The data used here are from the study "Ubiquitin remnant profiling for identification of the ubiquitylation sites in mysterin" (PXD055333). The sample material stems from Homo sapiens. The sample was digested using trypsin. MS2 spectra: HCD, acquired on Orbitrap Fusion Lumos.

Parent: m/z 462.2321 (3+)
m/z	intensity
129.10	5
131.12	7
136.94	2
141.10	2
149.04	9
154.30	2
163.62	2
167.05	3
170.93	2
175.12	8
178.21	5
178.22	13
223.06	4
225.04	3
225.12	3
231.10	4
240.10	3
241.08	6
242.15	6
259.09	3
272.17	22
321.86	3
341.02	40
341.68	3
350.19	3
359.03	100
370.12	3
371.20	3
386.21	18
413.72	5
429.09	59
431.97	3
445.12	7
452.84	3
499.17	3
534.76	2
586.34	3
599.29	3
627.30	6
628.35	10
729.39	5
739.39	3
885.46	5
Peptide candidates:
* LQEEEQK(gg)NPR 0.99
Calculated monoisotopic mass: 1383.6743 Da
Error: +0.2 ppm
Matched intensity: 21%
Cleavages seen: 7 of 9
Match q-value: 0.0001
From protein: Vang-like protein 2 (VANGL2, Q9ULK5)
Taxon: Homo sapiens
Observed mass: 1383.674 Da
Peak assignments:
129.10	5	n/a
131.12	7	n/a
136.94	2	n/a
141.10	2	n/a
149.04	9	n/a
154.30	2	n/a
163.62	2	n/a
167.05	3	n/a
170.93	2	n/a
175.12	8	y1
178.21	5	n/a
178.22	13	n/a
223.06	4	n/a
225.04	3	n/a
225.12	3	b2-NH3
231.10	4	n/a
240.10	3	n/a
241.08	6	n/a
242.15	6	b2
259.09	3	n/a
272.17	22	y2
321.86	3	n/a
341.02	40	n/a
341.68	3	n/a
350.19	3	n/a
359.03	100	n/a
370.12	3	n/a
371.20	3	b3
386.21	18	y3
413.72	5	n/a
429.09	59	n/a
431.97	3	n/a
445.12	7	n/a
452.84	3	n/a
499.17	3	n/a
534.76	2	n/a
586.34	3	n/a
599.29	3	n/a
627.30	6	y9-H2O++
628.35	10	y4
729.39	5	n/a
739.39	3	y5-NH3
885.46	5	y6